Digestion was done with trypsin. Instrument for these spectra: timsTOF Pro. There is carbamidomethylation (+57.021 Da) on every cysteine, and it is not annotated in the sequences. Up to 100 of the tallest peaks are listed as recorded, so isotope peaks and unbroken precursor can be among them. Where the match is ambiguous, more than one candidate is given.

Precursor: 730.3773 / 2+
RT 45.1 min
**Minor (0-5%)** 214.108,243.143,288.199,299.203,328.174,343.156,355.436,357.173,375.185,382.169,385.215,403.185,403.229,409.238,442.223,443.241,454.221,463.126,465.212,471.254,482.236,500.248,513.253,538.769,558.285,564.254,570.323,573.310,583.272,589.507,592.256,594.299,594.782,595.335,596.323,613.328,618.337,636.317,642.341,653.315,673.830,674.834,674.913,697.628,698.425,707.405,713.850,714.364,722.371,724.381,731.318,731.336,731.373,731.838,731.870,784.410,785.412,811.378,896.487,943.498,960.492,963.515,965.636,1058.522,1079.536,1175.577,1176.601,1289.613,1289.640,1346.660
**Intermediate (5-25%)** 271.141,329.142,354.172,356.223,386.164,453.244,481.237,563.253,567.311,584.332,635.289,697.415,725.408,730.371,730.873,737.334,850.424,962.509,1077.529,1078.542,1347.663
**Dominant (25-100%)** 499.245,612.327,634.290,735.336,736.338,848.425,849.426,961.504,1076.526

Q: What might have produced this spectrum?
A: {"IGGGVDLITACDIR": "very strong"}

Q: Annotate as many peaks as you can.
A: 288.199 [y2] | 403.229 [y3] | 563.253 [y4] | 634.290 [y5] | 735.336 [y6] | 848.425 [y7] | 961.504 [y8] | 1076.526 [y9] | 538.769 [y9^2] | 1175.577 [y10] | 1289.640 [y12] | 1346.660 [y13] | 673.830 [y13^2] | 499.245 [b6] | 612.327 [b7] | 725.408 [b8] | 385.215 [y3-H2O] | 943.498 [y8-H2O] | 1058.522 [y9-H2O] | 636.317 [y12-H2O^2] | 481.237 [b6-H2O] | 707.405 [b8-H2O] | 471.254 [a6] | 584.332 [a7] | 697.415 [a8] | 730.371 [parent^2] | 329.142 [int(GGVD)] | 443.241 [int(DLIT)] | 482.236 [b6-H2O M+1] | 500.248 [b6 M+1] | 564.254 [y4 M+1] | 613.328 [b7 M+1] | 635.289 [y5 M+1] | 698.425 [a8 M+1] | 730.873 [parent^2 M+1] | 731.373 [parent^2 M+2] | 731.870 [parent^2 M+3] | 736.338 [y6 M+1] | 849.426 [y7 M+1] | 850.424 [y7 M+2] | 962.509 [y8 M+1] | 963.515 [y8 M+2] | 1077.529 [y9 M+1] | 1078.542 [y9 M+2] | 1079.536 [y9 M+3] | 1347.663 [y13 M+1]

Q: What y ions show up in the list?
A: y2, y3, y4, y5, y6, y7, y8, y9, y10, y12 and y13.

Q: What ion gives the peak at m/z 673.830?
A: You are looking at y13^2 at m/z 673.830, which corresponds to the last 13 residues (GGGVDLITACDIR), charge 2+.

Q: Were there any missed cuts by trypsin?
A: No.

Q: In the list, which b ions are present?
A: b6, b7 and b8.